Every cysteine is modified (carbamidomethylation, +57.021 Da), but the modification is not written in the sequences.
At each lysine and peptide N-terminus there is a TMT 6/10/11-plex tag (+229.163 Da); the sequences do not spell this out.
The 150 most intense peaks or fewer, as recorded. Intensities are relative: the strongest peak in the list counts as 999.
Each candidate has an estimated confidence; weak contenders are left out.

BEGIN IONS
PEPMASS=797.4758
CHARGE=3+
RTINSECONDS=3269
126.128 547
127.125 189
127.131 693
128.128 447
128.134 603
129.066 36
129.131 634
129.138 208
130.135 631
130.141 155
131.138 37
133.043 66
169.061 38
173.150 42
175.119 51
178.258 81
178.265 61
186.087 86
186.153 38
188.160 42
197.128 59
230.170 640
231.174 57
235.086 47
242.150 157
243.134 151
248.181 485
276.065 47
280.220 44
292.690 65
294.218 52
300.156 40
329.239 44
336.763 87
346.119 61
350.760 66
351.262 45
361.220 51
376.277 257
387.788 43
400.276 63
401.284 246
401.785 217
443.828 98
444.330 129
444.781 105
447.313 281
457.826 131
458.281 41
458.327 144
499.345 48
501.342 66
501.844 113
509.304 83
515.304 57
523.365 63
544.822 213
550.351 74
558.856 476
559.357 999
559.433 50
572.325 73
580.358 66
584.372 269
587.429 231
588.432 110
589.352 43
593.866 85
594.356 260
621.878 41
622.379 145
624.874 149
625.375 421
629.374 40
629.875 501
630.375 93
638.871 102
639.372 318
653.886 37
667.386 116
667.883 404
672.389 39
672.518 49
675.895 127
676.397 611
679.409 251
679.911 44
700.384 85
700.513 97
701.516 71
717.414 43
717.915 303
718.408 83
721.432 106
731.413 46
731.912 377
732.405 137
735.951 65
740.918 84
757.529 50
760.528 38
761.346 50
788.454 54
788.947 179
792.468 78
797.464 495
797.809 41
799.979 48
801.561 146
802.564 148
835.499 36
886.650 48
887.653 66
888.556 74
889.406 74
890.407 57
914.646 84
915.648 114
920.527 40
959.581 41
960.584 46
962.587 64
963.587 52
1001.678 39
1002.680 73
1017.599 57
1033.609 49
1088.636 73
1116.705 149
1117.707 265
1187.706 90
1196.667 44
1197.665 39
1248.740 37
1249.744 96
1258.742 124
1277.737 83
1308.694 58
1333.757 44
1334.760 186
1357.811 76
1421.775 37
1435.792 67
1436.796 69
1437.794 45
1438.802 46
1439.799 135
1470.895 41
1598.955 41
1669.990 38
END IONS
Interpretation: SKVDEAVAVLQAHHAK
Confidence in the match: 98%
Molecular formula: C98[13C]12H183N26[15N]3O29
Theoretical neutral mass: 2389.4050 Da
Precursor mass error: +0.2 ppm
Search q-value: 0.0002
Explained peaks: reporter ion = 126.128 | reporter ion = 127.125 | reporter ion = 127.131 | reporter ion = 128.128 | reporter ion = 128.134 | reporter ion = 129.131 | reporter ion = 129.138 | reporter ion = 130.135 | reporter ion = 130.141 | reporter ion = 131.138 | whole tag = 230.170 | whole tag M+1 = 231.174 | int. AVA = 242.150 | y(3)^2 = 292.690 | int. EAV = 300.156 | y(4)^2 = 361.220 | y(1) = 376.277 | b(4)^2 = 444.781 | y(2) = 447.313 | b(5)^2 = 509.304 | b(6)^2 = 544.822 | y(3) = 584.372 | b(7)^2 = 594.356 | b(8)^2 = 629.875 | b(8)^2 M+1 = 630.375 | b(9)^2 = 679.409 | b(9)^2 M+1 = 679.911 | y(4) = 721.432 | b(10)^2 = 735.951 | y(5) = 792.468 | b(11)^2 = 799.979 | b(12)^2 = 835.499 | b(4) = 888.556 | y(6) = 920.527 | b(5) = 1017.599 | y(7) = 1033.609 | b(6) = 1088.636 | b(7) = 1187.706 | b(8) = 1258.742 | b(9) = 1357.811 | b(10) = 1470.895 | b(11) = 1598.955 | b(12) = 1669.990
Likely also present: KITISDCGQL, charge 2, m/z 796.96; its peaks: b(2) = 700.513 | b(3) = 801.561 | b(4) = 914.646 | b(5) = 1001.678 | b(6) = 1116.705 | b(8) = 1333.757

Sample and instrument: Species: Cricetulus griseus. Recorded for this sample: tmt channels: CHO-K1-IgG cells, CHL-YN-IgG cells, lung tissue (triplicates); fraction: 12. Digestion of the proteins employed trypsin. The spectra come from Orbitrap Fusion Lumos, and fragmentation was by HCD.